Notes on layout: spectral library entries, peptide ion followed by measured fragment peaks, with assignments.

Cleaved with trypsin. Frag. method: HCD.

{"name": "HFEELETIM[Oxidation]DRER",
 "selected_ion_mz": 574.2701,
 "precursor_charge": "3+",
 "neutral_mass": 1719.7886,
 "mzs": [102.055,110.072,120.081,129.103,130.087,136.076,138.066,147.113,175.119,185.092,187.144,193.097,212.118,214.830,214.843,215.139,221.092,226.082,230.636,249.124,257.140,259.092,260.197,277.119,285.135,304.162,331.198,357.250,372.177,373.119,396.167,406.162,426.271,436.733,444.282,460.265,465.269,485.135,502.161,543.220,552.937,556.173,557.368,557.795,622.318,628.403,641.297,643.376,656.307,677.833,686.839,701.418,718.837,739.434,757.444,760.373,785.347,792.374,816.446,819.429,855.437,904.476,929.536,984.471],
 "intensities": [43,999,91,141,92,91,47,186,245,46,40,173,93,76,167,41,74,36,87,76,383,58,60,72,345,48,136,249,41,152,62,71,40,96,282,119,43,87,80,56,102,49,119,61,77,167,83,45,53,76,361,40,83,37,119,471,67,98,107,69,35,40,74,43],
 "label": ["imm E","imm H","imm F","","","","","","y1","","","","","","","","","","y3^2","","a2","","","","b2","y2","","","int. EEL","","b3-H2O","int. FEE","","","","y3","","","","b4","prec-CH4SO^3","","","","","","","","b5","","y11-CH4SO^2","","y11^2","","","y12-CH4SO^2","b6","y12^2","","","","","",""]}
Chance of being right: 0.99